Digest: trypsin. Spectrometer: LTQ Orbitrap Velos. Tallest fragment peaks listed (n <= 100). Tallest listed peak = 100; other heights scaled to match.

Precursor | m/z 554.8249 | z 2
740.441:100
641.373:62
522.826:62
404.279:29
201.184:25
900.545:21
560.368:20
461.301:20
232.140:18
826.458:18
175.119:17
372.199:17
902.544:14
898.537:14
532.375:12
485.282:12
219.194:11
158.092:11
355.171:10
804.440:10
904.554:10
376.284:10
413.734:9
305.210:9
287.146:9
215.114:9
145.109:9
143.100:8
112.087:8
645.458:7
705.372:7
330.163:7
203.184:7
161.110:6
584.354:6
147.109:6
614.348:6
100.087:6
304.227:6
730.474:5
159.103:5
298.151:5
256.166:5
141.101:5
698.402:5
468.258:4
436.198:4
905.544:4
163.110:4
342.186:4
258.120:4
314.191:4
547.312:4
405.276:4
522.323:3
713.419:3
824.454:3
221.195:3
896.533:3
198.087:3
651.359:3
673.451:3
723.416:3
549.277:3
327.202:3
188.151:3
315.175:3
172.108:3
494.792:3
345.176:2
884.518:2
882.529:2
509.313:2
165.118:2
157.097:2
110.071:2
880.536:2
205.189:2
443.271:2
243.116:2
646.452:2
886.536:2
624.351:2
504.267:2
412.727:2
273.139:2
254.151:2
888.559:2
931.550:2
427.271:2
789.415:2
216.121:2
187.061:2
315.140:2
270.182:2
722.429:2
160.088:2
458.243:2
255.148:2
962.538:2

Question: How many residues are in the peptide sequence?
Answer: 8 residues.

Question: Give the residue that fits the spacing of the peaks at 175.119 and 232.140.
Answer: Gap 57.021: glycine (G), residue mass 57.021.

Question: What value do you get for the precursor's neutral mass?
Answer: Neutral mass: 1107.635 Da; formula: (m/z − 1.00728) × 2.

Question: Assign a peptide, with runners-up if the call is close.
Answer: [+304.2054]-VGVIGM[+15.9949]GR (0.99)

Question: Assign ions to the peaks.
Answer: 112.087 [imm R-NH3], 158.092 [y1-NH3], 175.119 [y1], 215.114 [y2-NH3], 232.140 [y2], 270.182 [int GVI], 305.210 [whole tag], 315.175 [y3-CH4SO], 327.202 [int GVIG], 372.199 [y4-CH4SO], 376.284 [a1], 404.279 [b1], 436.198 [y4], 461.301 [b2], 485.282 [y5-CH4SO], 522.826 [p-CH4SO^2], 532.375 [a3], 549.277 [y5], 560.368 [b3], 584.354 [y6-CH4SO], 641.373 [y7-CH4SO], 645.458 [a4], 673.451 [b4], 705.372 [y7], 730.474 [b5]